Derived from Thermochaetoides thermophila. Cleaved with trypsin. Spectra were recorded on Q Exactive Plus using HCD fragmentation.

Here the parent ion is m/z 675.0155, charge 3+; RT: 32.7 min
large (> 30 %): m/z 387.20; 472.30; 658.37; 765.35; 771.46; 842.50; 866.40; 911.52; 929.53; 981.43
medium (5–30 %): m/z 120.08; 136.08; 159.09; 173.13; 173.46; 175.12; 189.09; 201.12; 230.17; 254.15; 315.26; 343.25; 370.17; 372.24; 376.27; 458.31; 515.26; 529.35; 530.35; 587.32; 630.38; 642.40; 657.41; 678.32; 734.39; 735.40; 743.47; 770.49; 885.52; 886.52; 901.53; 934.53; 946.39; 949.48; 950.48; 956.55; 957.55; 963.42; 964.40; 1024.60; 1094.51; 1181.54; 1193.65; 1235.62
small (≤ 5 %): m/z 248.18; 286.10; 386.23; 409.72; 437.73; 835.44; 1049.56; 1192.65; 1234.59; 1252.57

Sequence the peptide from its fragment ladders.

Neutral precursor mass: 2022.025 Da, from m/z 675.0155 at charge 3+.

y series (read from the C-terminus; start 19.018, water plus a proton):
y1 175.12: +156.10 = R
y3 387.20: +212.08 = tentatively D + P, order unknown
y4 515.26: +128.06 = Q
y5 678.32: +163.06 = Y
y6 765.35: +87.03 = S
y7 866.40: +101.05 = T
y8 981.43: +115.03 = possibly D
y9 1094.51: +113.08 = L/I
y10 1181.54: +87.03 = S
y11 1252.57: +71.03 = A
The whole peptide (MH+) lies 770.46 above the last y ion, matching a gap of unknown composition

b ladder, starting at 1.007 for a proton, read from the N-terminus:
b1 343.25: +342.24 = L/I with the terminal +229.16
b2 472.30: +129.05 = E
b3 658.37: +186.07 = W
b4 771.46: +113.09 = L/I
b5 842.50: +71.04 = A
b6 929.53: +87.03 = S

From these steps alone: [+229.1629]-LEWLASL<115.03>TSYQ<212.08>R. L stands for leucine or isoleucine, which have the same mass.

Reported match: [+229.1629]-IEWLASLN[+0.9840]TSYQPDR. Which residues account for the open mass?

- N[+0.9840]: calculated 115.027, observed 115.03
- PD: calculated 212.080, observed 212.08
Peptide mass: 2022.026 Da (calculated).

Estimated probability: 99%
Explained peaks:
* 658.37 = b3
* 981.43 = y8
* 771.46 = b4
* 842.50 = b5
* 765.35 = y6
* 911.52 = b6-H2O
* 866.40 = y7
* 472.30 = b2
* 929.53 = b6
* 387.20 = y3
* 175.12 = y1
* 678.32 = y5
* 173.13 = int(SL-CO)
* 230.17 = cleaved tag
* 1094.51 = y9
* 1181.54 = y10
* 515.26 = y4
* 370.17 = y3-NH3
* 630.38 = a3
* 964.40 = y8-NH3
* 136.08 = imm(Y)
* 343.25 = b1
* 159.09 = imm(W)
* 743.47 = a4
* 963.42 = y8-H2O
* 201.12 = int(SL)
* 189.09 = int(TS)
* 1024.60 = b7-H2O
* 315.26 = a1
* 901.53 = a6
* 1252.57 = y11